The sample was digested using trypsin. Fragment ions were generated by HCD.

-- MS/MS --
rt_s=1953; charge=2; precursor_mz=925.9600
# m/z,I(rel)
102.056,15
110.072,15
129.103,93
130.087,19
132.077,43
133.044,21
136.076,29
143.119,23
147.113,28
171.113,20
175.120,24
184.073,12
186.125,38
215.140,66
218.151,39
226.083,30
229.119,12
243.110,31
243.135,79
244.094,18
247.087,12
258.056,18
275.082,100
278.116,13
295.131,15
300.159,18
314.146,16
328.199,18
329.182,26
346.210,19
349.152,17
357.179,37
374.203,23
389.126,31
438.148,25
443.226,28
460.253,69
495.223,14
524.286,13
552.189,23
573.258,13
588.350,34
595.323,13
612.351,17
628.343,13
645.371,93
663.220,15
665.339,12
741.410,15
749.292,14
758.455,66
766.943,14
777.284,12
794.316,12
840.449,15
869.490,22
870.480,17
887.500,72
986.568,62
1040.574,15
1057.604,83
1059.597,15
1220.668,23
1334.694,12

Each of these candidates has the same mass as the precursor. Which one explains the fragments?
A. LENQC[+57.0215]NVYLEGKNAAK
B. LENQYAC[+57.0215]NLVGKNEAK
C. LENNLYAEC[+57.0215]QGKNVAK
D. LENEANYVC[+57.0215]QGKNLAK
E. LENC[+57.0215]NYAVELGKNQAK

Best fit: E

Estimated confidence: high
Peak identities: 275.082 = internal NC[+57.0215], 129.103 = y1-18, 645.371 = y6, 1057.604 = y10, 243.135 = b2, 887.500 = y8, 460.253 = y4, 215.140 = a2, 758.455 = y7, 986.568 = y9, 218.151 = y2, 186.125 = internal GK, 357.179 = b3, 588.350 = y5, 243.110 = internal NQ, 389.126 = internal NC[+57.0215]N, 226.083 = internal EN-18, 136.076 = immonium Y, 147.113 = y1, 443.226 = y4-17, 329.182 = a3, 438.148 = internal C[+57.0215]NY, 143.119 = internal AV-28, 552.189 = internal NC[+57.0215]NY, 1220.668 = y11, 869.490 = y8-18, 133.044 = immonium C(cam), 171.113 = internal AV, 130.087 = y1-17, 346.210 = y3, 328.199 = y3-18, 244.094 = internal EN, 300.159 = internal AVE, 349.152 = internal NYA, 314.146 = internal NQA, 102.056 = immonium E, 1040.574 = y10-17, 628.343 = y6-17, 278.116 = internal NY, 247.087 = internal NC[+57.0215]-28, 229.119 = internal VE, 794.316 = b6, 777.284 = b6-17